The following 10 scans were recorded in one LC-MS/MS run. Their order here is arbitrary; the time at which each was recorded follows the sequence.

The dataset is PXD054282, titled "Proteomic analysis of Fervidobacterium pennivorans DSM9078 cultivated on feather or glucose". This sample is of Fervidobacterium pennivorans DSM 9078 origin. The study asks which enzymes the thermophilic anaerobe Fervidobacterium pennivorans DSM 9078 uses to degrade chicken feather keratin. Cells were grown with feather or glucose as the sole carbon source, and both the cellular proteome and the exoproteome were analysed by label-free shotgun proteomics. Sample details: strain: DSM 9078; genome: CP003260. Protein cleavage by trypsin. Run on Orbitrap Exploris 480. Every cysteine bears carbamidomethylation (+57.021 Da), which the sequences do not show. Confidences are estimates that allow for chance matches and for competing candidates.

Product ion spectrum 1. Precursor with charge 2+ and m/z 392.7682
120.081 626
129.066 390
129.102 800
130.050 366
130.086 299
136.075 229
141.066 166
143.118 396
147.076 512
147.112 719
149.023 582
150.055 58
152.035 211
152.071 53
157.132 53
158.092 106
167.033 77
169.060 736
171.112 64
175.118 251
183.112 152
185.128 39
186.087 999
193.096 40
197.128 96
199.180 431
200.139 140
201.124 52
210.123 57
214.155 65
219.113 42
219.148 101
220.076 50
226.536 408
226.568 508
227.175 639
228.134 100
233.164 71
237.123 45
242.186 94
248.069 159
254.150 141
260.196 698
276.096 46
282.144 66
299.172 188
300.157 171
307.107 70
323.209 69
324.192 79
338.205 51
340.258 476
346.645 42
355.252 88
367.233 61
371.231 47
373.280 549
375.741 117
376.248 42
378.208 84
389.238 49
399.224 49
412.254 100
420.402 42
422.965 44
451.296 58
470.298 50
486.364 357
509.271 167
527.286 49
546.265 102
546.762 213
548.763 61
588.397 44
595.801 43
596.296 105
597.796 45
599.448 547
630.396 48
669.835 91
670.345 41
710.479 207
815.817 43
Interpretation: GQLILLK
Confidence: 99%
Next best: none in contention
Fragment ions: {"y1": 147.11, "y2": 260.20, "y3": 373.28, "y4": 486.36, "y5": 599.45, "b2": 186.09, "b3": 299.17, "b4": 412.25, "y1-H2O": 129.10, "y1-NH3": 130.09, "y2-H2O": 242.19, "y6-NH3": 710.48, "b2-NH3": 169.06, "b3-NH3": 282.14, "a2": 158.09, "int(LIL)": 340.26}
RT: 55.2 min

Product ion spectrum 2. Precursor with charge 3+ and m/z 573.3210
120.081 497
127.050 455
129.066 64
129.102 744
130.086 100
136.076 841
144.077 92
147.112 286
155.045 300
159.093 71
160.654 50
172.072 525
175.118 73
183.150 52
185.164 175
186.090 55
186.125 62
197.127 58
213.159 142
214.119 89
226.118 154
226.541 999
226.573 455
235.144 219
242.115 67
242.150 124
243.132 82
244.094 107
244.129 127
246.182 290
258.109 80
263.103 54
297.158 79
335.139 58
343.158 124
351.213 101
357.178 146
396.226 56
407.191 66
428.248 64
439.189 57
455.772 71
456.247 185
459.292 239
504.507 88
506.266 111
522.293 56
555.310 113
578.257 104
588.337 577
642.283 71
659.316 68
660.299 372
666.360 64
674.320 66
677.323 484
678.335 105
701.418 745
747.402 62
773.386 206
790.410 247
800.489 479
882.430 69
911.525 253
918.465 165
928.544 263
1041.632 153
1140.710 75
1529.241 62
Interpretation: GNYDKVIQVIENVVK
Confidence: 99%
Next best: none in contention
Fragment ions: {"y1": 147.11, "y2": 246.18, "y4": 459.29, "y5": 588.34, "y6": 701.42, "y6++": 351.21, "y7": 800.49, "y8": 928.54, "y9": 1041.63, "y10": 1140.71, "b2": 172.07, "b3": 335.14, "b5": 578.26, "b6": 677.32, "b7": 790.41, "b8": 918.47, "y1-H2O": 129.10, "y1-NH3": 130.09, "y8-NH3": 911.53, "y8-H2O++": 455.77, "b2-NH3": 155.05, "b6-H2O": 659.32, "b6-NH3": 660.30, "b7-NH3": 773.39, "a2": 144.08, "int(VI-CO)": 185.16, "int(NV-CO)": 186.13, "int(VI)": 213.16, "int(NV)": 214.12, "int(IQ)": 242.15, "int(IE)": 243.13, "int(EN)": 244.09, "int(DK)": 244.13, "int(IEN)": 357.18, "int(YDK)": 407.19, "int(VIEN)": 456.25, "Y immonium": 136.08}
RT: 94.4 min

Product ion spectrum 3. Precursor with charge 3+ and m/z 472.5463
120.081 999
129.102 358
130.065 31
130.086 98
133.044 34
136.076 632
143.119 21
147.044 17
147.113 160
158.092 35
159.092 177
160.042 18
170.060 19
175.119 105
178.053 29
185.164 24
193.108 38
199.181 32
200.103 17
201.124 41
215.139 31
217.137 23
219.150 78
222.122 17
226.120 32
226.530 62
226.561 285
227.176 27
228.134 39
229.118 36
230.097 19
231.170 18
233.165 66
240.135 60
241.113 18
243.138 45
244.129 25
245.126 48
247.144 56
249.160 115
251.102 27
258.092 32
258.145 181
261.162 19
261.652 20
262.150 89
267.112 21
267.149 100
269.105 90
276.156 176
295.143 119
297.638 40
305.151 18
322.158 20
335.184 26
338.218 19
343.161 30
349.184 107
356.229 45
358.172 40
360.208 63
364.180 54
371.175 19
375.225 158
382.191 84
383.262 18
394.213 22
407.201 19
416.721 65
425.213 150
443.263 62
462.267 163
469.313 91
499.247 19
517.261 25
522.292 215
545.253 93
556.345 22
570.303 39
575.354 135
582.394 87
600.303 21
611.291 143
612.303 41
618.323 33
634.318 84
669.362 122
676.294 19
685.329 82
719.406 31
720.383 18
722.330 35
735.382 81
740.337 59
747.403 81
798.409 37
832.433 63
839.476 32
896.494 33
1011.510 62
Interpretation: HMLYMEWYSR
Confidence: 99%
Next best: none in contention
Fragment ions: {"y1": 175.12, "y2": 262.15, "y3": 425.21, "y4": 611.29, "y5": 740.34, "b2": 269.11, "b3": 382.19, "b4": 545.25, "b5": 676.29, "y1-NH3": 158.09, "y2-NH3": 245.13, "y3-H2O": 407.20, "y4-NH3++": 297.64, "y5-H2O": 722.33, "b3-H2O": 364.18, "a2": 241.11, "a4": 517.26, "Y immonium": 136.08, "W immonium": 159.09}
Probably mixed in: YLKDGGLFFVEK, charge 3, m/z 472.59; its peaks: y1 147.11, y2 276.16, y3 375.23, y4 522.29, b6 634.32, y5 669.36, b7 747.40, y9 1011.51
RT: 65.2 min

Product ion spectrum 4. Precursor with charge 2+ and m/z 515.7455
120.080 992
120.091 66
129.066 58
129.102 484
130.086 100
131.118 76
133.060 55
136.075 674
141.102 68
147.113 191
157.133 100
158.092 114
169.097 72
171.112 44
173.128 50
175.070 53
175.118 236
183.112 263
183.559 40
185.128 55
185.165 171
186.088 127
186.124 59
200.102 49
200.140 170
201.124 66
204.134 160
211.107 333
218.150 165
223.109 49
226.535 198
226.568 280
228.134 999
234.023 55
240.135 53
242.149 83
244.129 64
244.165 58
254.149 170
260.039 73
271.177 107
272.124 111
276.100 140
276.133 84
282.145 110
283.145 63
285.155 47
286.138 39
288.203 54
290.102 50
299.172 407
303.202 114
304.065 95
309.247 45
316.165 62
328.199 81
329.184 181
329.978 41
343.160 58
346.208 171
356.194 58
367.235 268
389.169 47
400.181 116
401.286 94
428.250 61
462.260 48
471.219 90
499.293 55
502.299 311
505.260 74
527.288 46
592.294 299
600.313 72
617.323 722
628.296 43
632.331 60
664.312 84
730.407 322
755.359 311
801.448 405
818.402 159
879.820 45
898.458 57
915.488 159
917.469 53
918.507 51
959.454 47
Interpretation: AGFYSSDVGK
Confidence: 99%
Next best: none in contention
Fragment ions: {"y1": 147.11, "y2": 204.13, "y3": 303.20, "y5": 505.26, "y6": 592.29, "y7": 755.36, "y9": 959.45, "b2": 129.07, "b3": 276.13, "y1-H2O": 129.10, "y1-NH3": 130.09, "y2-H2O": 186.12, "y5-H2O++": 244.13, "y9-H2O++": 471.22, "int(DVG)": 272.12, "int(SSDV)": 389.17, "F immonium": 120.08, "Y immonium": 136.08}
Probably mixed in: LNAIDGVQAK, charge 2, m/z 514.79; its peaks: y2 218.15, b2 228.13, b3 299.17, y3 346.21, y5 502.30, y6 617.32, y7 730.41, y8 801.45, y9 915.49
RT: 32.8 min

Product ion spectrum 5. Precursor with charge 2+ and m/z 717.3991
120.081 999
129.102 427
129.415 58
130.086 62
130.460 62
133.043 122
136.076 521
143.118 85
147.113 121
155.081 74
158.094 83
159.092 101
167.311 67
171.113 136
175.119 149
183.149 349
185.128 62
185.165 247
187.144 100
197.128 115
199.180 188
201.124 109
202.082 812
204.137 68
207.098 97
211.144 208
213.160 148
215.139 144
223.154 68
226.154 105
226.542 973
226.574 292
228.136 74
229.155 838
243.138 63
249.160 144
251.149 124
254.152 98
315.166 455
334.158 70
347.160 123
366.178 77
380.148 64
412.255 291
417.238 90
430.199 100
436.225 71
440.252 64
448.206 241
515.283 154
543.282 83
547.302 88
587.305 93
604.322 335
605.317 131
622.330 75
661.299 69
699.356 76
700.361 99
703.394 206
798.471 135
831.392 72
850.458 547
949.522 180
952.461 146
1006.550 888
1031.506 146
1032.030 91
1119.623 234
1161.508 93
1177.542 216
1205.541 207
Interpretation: SNLIGVFVGPQFR
Confidence: 99%
Next best: none in contention
Fragment ions: {"y1": 175.12, "y4": 547.30, "y5": 604.32, "y6": 703.39, "y7": 850.46, "y8": 949.52, "y9": 1006.55, "y10": 1119.62, "b2": 202.08, "b3": 315.17, "y1-NH3": 158.09, "int(VGP)": 254.15, "F immonium": 120.08}
RT: 87.9 min

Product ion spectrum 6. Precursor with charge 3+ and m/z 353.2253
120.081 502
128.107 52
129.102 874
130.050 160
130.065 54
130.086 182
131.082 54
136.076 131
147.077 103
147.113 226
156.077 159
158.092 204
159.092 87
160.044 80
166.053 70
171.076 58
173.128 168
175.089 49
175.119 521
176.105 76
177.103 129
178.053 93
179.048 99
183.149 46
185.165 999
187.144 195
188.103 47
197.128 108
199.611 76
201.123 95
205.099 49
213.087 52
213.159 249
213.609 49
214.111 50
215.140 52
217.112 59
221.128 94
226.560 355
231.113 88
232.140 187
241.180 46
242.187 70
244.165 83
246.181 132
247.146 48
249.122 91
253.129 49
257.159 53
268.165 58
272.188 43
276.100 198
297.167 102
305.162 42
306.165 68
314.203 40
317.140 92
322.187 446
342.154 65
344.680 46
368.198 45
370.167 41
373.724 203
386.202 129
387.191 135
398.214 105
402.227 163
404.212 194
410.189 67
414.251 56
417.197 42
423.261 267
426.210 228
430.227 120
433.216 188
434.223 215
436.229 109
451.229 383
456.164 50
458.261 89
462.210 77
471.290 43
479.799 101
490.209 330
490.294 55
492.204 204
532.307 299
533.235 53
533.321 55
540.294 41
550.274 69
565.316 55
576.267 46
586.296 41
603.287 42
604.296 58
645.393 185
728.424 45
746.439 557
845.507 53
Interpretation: VLVTIKQEK
Confidence: 99%
Next best: none in contention
Fragment ions: {"y1": 147.11, "y3": 404.21, "y4": 532.31, "y5": 645.39, "y6": 746.44, "y6++": 373.72, "y7": 845.51, "y7++": 423.26, "y8++": 479.80, "b2": 213.16, "y1-H2O": 129.10, "y1-NH3": 130.09, "y3-H2O": 386.20, "y3-NH3": 387.19, "y6-H2O": 728.42, "y7-H2O++": 414.25, "y8-NH3++": 471.29, "a2": 185.17}
RT: 23.6 min

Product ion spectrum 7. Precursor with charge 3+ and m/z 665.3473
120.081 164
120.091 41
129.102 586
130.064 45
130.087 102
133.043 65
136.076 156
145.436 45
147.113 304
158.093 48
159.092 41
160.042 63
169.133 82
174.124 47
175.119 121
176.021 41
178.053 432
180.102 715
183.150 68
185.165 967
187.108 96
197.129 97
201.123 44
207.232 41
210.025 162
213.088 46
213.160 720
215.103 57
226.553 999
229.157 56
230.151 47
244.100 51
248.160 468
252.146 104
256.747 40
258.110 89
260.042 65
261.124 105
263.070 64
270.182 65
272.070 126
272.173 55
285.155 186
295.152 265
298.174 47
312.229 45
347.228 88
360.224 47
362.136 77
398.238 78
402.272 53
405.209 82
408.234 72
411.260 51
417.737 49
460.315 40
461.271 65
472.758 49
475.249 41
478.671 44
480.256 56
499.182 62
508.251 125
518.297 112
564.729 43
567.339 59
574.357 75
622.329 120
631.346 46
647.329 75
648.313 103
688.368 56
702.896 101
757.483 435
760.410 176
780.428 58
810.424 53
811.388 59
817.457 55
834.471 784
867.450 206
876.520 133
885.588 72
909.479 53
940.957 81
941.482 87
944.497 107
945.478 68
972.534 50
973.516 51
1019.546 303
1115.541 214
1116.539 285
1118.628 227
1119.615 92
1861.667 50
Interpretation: IM[Oxidation]DVDSNGNFKPSLLVTK
Confidence: 99%
Next best: none in contention
Fragment ions: {"y1": 147.11, "y2": 248.16, "y3": 347.23, "y4": 460.32, "y7": 757.48, "y8": 885.59, "y13++": 702.90, "y14++": 760.41, "y16++": 867.45, "b2": 261.12, "y1-H2O": 129.10, "y1-NH3": 130.09, "y2-H2O": 230.15, "b2-CH4SO": 197.13, "F immonium": 120.08}
Probably mixed in: VLVGQPYLTNVK, charge 2, m/z 665.89; its peaks: b2 213.16, b3 312.23, y3 360.22, y4 461.27, y5 574.36, y7 834.47, y9 1019.55
RT: 59.8 min

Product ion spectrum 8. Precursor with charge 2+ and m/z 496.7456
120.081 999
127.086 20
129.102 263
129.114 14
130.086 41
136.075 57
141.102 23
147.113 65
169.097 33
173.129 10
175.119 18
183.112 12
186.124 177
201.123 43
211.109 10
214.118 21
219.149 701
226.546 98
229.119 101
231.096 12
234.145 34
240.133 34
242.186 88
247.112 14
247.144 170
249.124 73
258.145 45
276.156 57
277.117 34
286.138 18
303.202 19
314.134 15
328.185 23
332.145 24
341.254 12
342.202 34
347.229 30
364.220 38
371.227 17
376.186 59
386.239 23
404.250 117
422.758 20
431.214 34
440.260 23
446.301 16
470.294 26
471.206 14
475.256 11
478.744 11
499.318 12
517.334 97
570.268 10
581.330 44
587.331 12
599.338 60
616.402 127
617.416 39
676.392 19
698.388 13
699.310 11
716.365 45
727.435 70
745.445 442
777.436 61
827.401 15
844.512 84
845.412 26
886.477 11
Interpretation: FEEFHGVK
Confidence: 99%
Next best: none in contention
Fragment ions: {"y1": 147.11, "y3": 303.20, "y4": 440.26, "y5": 587.33, "y6": 716.37, "y7": 845.41, "b2": 277.12, "y1-H2O": 129.10, "y1-NH3": 130.09, "y7-H2O": 827.40, "a2": 249.12, "F immonium": 120.08}
Probably mixed in: FVEVIKEK, charge 2, m/z 496.29; its peaks: b2 247.14, y2 276.16, b3 376.19, y3 404.25, b4 475.26, y4 517.33, y5 616.40, y6 745.45, y7 844.51
RT: 27.7 min

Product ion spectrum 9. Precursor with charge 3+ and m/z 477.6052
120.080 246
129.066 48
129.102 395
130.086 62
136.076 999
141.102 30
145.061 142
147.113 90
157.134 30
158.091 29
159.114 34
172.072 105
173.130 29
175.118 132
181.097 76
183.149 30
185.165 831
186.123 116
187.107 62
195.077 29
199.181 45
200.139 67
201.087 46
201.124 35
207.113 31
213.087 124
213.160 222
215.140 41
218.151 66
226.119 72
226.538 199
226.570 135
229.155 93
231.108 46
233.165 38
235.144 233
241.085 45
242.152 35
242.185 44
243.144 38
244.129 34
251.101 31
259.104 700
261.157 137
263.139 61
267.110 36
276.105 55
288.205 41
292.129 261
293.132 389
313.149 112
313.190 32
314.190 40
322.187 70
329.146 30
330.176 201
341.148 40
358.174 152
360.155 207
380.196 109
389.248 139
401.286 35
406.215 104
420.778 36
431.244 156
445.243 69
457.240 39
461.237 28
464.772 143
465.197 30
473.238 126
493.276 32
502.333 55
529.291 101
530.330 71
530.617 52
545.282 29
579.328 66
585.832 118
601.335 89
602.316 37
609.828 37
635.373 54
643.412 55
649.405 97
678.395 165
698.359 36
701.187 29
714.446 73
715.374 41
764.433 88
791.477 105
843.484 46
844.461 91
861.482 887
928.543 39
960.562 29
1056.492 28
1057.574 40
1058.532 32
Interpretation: IVSGNVPDFLKNK
Confidence: 99%
Next best: none in contention
Fragment ions: {"y1": 147.11, "y2": 261.16, "y3": 389.25, "y4": 502.33, "y5": 649.41, "y6": 764.43, "y7": 861.48, "y7++": 431.24, "y8": 960.56, "y11++": 609.83, "b2": 213.16, "b11++": 585.83, "y1-H2O": 129.10, "y1-NH3": 130.09, "y2-H2O": 243.14, "y2-NH3": 244.13, "y7-H2O": 843.48, "y7-NH3": 844.46, "y9-NH3": 1057.57, "y9-NH3++": 529.29, "a2": 185.17, "int(SGN)": 259.10, "int(VSGN)": 358.17, "int(PDF)": 360.16, "int(PDFL)": 473.24, "int(PDFLK)": 601.34, "int(PDFLKN)": 715.37, "F immonium": 120.08}
RT: 54.9 min

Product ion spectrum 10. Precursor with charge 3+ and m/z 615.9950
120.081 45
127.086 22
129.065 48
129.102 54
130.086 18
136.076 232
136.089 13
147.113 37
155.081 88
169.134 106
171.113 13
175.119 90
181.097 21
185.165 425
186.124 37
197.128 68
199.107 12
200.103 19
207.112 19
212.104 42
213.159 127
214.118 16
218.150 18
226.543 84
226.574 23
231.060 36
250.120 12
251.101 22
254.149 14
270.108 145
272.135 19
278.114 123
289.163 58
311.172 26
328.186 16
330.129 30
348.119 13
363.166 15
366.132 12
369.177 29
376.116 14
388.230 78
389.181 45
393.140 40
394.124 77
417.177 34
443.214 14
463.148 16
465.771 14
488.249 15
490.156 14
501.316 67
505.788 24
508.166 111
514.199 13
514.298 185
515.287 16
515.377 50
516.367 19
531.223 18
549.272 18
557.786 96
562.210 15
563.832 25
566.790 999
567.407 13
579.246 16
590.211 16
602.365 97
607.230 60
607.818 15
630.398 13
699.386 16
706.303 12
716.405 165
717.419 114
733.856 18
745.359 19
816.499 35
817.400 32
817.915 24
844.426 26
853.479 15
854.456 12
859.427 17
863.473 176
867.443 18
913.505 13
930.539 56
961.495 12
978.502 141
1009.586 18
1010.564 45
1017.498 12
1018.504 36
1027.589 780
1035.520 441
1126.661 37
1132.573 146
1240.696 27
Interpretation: IVDDYNVPNVSDKIVR
Confidence: 99%
Next best: none in contention
Fragment ions: {"y1": 175.12, "y5": 630.40, "y6": 717.42, "y7": 816.50, "y8": 930.54, "y8++": 465.77, "y9": 1027.59, "y9++": 514.30, "y10": 1126.66, "y10++": 563.83, "y11": 1240.70, "y14++": 817.40, "b2": 213.16, "b3": 328.19, "b4": 443.21, "y8-NH3": 913.51, "y9-H2O": 1009.59, "y9-NH3": 1010.56, "y9-NH3++": 505.79, "a2": 185.17, "int(NVP)": 311.17, "int(VDD)": 330.13, "int(DYN)": 393.14, "int(DDY)": 394.12, "int(DDYN)": 508.17, "Y immonium": 136.08}
RT: 57.2 min